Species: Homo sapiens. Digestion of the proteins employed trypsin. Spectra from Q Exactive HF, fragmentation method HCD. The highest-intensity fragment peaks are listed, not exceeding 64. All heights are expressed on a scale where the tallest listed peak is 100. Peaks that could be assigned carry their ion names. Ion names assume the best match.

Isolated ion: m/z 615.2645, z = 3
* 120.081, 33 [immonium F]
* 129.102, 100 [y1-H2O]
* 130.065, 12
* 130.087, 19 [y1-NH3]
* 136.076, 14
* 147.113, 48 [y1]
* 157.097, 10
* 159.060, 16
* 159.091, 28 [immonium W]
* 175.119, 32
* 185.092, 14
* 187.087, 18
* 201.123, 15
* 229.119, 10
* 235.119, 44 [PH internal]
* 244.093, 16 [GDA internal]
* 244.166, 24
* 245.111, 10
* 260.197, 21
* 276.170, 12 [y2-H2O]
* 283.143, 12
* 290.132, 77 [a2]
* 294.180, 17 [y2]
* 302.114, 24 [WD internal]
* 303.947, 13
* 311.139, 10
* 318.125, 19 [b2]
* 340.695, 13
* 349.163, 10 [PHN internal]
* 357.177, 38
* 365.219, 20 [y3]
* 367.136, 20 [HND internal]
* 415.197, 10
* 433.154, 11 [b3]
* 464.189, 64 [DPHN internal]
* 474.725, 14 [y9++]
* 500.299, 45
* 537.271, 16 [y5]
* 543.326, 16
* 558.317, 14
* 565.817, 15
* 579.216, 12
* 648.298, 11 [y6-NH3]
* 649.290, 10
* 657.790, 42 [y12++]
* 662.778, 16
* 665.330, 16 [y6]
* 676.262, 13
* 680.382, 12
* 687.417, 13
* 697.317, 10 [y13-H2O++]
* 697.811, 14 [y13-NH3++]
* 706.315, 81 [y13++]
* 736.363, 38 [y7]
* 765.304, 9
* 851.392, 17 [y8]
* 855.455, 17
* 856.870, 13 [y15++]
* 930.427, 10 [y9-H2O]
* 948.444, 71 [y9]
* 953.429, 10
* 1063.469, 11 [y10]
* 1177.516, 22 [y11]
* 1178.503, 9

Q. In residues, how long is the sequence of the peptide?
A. Length: 16 residues.

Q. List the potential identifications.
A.
1) MWDPHNDPN[Deamidated]AQGDAFK [0.99]

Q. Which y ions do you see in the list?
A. y1, y2, y3, y5, y6, y7, y8, y9, y10, y11, y12, y13 and y15.

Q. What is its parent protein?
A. U1 small nuclear ribonucleoprotein 70 kDa (SNRNP70, P08621), residues 88 to 103.